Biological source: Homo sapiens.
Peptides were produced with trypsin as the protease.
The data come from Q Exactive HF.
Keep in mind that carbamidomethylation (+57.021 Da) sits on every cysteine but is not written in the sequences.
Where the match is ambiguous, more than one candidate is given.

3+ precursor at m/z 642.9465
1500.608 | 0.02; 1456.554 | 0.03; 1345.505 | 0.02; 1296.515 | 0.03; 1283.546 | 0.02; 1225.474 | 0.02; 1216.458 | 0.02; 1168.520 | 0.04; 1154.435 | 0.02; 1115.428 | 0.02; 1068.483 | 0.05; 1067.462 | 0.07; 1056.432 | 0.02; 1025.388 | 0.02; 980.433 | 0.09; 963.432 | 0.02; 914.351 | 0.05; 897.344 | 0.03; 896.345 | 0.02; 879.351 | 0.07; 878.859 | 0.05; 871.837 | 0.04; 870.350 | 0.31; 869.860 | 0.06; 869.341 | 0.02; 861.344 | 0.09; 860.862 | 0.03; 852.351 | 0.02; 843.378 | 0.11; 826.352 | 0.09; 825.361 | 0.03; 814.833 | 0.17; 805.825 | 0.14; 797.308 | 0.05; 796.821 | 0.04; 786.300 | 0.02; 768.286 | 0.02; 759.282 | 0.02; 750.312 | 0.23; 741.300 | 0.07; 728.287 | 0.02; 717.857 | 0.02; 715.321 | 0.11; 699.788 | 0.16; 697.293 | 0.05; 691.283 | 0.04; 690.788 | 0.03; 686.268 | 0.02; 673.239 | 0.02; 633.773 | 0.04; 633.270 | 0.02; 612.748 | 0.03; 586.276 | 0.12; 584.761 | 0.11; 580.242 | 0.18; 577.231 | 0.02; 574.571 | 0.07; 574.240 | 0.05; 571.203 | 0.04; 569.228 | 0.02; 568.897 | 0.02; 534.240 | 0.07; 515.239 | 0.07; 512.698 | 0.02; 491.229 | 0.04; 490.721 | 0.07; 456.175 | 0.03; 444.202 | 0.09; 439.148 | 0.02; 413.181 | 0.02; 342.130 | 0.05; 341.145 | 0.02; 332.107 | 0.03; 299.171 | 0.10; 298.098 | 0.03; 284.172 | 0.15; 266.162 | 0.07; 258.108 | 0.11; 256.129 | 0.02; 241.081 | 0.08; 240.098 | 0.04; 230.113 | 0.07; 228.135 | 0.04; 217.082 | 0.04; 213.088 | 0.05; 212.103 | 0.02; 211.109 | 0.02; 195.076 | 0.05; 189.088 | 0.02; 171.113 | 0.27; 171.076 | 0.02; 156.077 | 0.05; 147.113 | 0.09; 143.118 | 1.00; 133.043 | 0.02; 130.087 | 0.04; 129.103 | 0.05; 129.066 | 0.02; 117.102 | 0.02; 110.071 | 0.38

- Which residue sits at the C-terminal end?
  Lysine, written K.

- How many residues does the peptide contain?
  Residue count: 17.

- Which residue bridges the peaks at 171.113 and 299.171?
  The distance between the peaks is 128.058, which fits the residue mass of glutamine (Q), 128.059.

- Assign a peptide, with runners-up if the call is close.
  AVQETDDTSHQEAACHK
Est. probability: 99%

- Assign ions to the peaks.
  147.113 (y1), 284.172 (y2), 444.202 (y3), 515.239 (y4), 586.276 (y5), 715.321 (y6), 843.378 (y7), 980.433 (y8), 490.721 (y8^2), 1067.462 (y9), 534.240 (y9^2), 1168.520 (y10), 584.761 (y10^2), 1283.546 (y11), 699.788 (y12^2), 750.312 (y13^2), 814.833 (y14^2), 878.859 (y15^2), 171.113 (b2), 299.171 (b3), 129.103 (y1-H2O), 130.087 (y1-NH3), 266.162 (y2-H2O), 825.361 (y7-H2O), 826.352 (y7-NH3), 633.270 (y11-H2O^2), 690.788 (y12-H2O^2), 805.825 (y14-H2O^2), 869.860 (y15-H2O^2), 870.350 (y15-NH3^2), 741.300 (b7-H2O), 143.118 (a2), 171.076 (internal TS-H2O), 189.088 (internal TS), 217.082 (internal TD), 228.135 (internal VQ), 230.113 (internal QE-CO), 240.098 (internal QE-H2O), 258.108 (internal QE), 298.098 (internal CH), 332.107 (internal TDD), 110.071 (Imm-H), 133.043 (Imm-C(cam))

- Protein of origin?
  Alpha-1-antiproteinase (SERPINA1, P34955, Bos taurus), residues 31 to 47.

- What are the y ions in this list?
  y1, y2, y3, y4, y5, y6, y7, y8, y9, y10, y11, y12, y13, y14 and y15.